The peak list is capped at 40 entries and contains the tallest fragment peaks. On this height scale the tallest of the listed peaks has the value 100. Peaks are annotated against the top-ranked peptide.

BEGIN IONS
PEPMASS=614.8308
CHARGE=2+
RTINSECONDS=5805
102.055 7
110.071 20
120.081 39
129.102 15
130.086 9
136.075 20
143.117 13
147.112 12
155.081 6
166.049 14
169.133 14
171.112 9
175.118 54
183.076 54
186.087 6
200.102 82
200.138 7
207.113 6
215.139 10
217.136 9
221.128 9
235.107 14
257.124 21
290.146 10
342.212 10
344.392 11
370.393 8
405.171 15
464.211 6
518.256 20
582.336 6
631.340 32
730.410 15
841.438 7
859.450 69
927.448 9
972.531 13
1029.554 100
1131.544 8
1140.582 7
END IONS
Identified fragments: 175.118 is y1 +R; 290.146 is y2 +D; 405.171 is y3 +D; 518.256 is y4 +L; 631.340 is y5 +L; 730.410 is y6 +V; 859.450 is y7 +E; 972.531 is y8 +I; 1029.554 is y9 +G; 200.102 is b2 +AQ; 257.124 is b3 +G; 841.438 is y7-H2O; 1140.582 is y10-NH3; 183.076 is b2-NH3; 143.117 is int GI-CO; 171.112 is int GI; 186.087 is int QG; 102.055 is imm(E)
Best candidate: AQGIEVLLDDR - firm, 99%
Calculated mass: 1227.6459 Da
Error: +0.9 ppm
Matched intensity: 67%
Bond coverage: 9 of 10
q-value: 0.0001
From protein: Proline--tRNA ligase (proS, Q8X8W2)
Protein positions: 502-512
Observed mass: 1227.647 Da
Order not shown by the fragments: A1-Q2

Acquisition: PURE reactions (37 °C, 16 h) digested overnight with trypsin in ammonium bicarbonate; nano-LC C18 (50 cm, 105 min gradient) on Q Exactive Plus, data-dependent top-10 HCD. Protease: trypsin.